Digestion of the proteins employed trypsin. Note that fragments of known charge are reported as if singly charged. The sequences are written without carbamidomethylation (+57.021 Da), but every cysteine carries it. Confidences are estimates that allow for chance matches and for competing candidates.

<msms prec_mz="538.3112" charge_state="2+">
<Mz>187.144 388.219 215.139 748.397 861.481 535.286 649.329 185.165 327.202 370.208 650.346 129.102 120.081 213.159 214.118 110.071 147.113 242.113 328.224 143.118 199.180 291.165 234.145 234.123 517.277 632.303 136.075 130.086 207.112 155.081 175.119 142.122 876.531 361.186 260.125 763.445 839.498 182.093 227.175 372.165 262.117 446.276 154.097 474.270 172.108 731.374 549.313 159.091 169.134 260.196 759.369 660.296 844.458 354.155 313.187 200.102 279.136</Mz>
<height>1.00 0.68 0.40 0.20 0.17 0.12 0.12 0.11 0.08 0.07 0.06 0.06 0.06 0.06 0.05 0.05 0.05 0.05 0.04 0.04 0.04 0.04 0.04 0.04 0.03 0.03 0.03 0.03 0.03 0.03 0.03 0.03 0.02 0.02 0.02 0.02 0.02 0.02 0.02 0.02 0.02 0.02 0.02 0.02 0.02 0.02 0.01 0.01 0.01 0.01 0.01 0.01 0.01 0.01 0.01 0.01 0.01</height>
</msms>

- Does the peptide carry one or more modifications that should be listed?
  No, there is none to report.

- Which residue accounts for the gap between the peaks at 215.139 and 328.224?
  With a residue mass of 113.084, leucine or isoleucine (L/I) matches the gap of 113.085.

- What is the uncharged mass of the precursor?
  That works out to 1074.608 Da: (m/z − 1.00728) × 2.

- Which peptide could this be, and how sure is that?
  #1 TLIVNFPGSK (secure, 99%)

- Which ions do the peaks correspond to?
  120.08,immonium F
129.10,y1-18
130.09,y1-17
147.11,y1
155.08,internal PG
185.17,internal IV-28
187.14,a2
199.18,internal LI-28
213.16,internal IV
214.12,internal VN
215.14,b2
227.18,internal LI
234.12,internal NF-28
234.15,y2
242.11,internal PGS
262.12,internal NF
291.17,y3
327.20,internal IVN
328.22,b3
361.19,internal VNF
370.21,y4-18
388.22,y4
474.27,internal IVNF
517.28,y5-18
535.29,y5
632.30,y6-17
649.33,y6
731.37,y7-17
748.40,y7
844.46,y8-17
861.48,y8

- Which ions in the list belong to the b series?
  b2 and b3.

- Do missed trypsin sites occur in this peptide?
  Zero.